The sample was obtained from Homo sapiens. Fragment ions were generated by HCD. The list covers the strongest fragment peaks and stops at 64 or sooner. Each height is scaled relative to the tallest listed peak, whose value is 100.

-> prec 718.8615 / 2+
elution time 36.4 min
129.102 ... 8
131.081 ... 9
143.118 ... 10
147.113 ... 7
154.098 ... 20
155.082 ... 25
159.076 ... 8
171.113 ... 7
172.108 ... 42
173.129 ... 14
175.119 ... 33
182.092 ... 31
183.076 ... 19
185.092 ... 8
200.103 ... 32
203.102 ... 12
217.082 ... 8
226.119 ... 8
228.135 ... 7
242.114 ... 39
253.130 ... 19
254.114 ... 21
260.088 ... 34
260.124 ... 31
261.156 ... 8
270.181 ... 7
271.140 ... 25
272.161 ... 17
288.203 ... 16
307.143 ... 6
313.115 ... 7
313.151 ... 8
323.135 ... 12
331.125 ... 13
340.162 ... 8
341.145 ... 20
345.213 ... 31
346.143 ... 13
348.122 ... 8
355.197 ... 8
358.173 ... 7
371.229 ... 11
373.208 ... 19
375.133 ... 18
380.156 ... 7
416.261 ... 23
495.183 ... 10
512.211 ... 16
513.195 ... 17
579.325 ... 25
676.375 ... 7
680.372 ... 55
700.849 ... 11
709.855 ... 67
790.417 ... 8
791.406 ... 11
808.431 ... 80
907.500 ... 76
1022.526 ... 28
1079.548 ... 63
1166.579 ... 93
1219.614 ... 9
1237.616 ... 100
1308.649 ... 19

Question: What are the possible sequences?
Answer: QAASGDVQTYQIR
Match confidence: 0.99

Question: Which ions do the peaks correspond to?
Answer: 175.119 (y1) | 288.203 (y2) | 416.261 (y3) | 579.325 (y4) | 680.372 (y5) | 808.431 (y6) | 907.500 (y7) | 1022.526 (y8) | 1079.548 (y9) | 1166.579 (y10) | 1237.616 (y11) | 1308.649 (y12) | 200.103 (b2) | 271.140 (b3) | 358.173 (b4) | 790.417 (y6-H2O) | 791.406 (y6-NH3) | 1219.614 (y11-H2O) | 182.092 (b2-H2O) | 183.076 (b2-NH3) | 253.130 (b3-H2O) | 254.114 (b3-NH3) | 340.162 (b4-H2O) | 341.145 (b4-NH3) | 512.211 (b6-H2O) | 513.195 (b6-NH3) | 172.108 (a2) | 709.855 (parent-H2O^2+) | 131.081 (int AS-CO) | 159.076 (int AS) | 228.135 (int VQ) | 260.088 (int SGD) | 331.125 (int ASGD)